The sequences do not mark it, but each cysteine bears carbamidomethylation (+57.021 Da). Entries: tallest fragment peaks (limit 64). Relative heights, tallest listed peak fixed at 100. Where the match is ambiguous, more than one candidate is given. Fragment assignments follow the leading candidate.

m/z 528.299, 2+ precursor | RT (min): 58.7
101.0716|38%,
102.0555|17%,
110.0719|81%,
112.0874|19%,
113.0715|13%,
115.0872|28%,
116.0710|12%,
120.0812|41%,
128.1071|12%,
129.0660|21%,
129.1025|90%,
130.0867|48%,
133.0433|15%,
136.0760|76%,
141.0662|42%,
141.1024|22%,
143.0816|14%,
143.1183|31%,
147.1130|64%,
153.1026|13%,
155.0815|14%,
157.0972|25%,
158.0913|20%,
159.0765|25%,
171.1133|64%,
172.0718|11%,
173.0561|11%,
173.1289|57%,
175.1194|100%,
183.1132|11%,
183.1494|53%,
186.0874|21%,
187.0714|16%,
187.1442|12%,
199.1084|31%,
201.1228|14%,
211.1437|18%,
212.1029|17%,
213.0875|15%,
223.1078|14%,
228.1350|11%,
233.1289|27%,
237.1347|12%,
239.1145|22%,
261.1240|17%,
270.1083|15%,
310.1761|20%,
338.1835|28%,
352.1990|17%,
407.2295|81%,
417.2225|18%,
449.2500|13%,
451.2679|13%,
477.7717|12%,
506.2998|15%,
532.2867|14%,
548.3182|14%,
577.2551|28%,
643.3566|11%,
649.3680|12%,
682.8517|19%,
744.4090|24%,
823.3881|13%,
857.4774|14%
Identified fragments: 110.0719 (immonium H), 129.1025 (y1-H2O), 130.0867 (y1-NH3), 136.0760 (immonium Y), 147.1130 (y1), 171.1133 (a2), 199.1084 (b2), 310.1761 (y2), 338.1835 (int. THV), 352.1990 (int. ITH), 407.2295 (y3), 449.2500 (int. PITH), 451.2679 (int. ITHV), 477.7717 (y8^2), 506.2998 (y4), 532.2867 (b5-H2O), 548.3182 (int. PITHV), 643.3566 (y5), 649.3680 (b6), 744.4090 (y6)
Top candidate: TPITHVPYK
Chance of being right: 99%
Formula: C50H78N12O13 | Intensity explained: 42% | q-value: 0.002 | Peptide ends: one end was not made by the enzyme | Order taken from the database: none

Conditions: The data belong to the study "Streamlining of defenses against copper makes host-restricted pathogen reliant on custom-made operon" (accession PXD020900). Sample species: Bordetella bronchiseptica. Recorded for this sample: material: cells; medium: Stainer-Scholte medium. Protease used: trypsin. The peptides were measured on Q Exactive.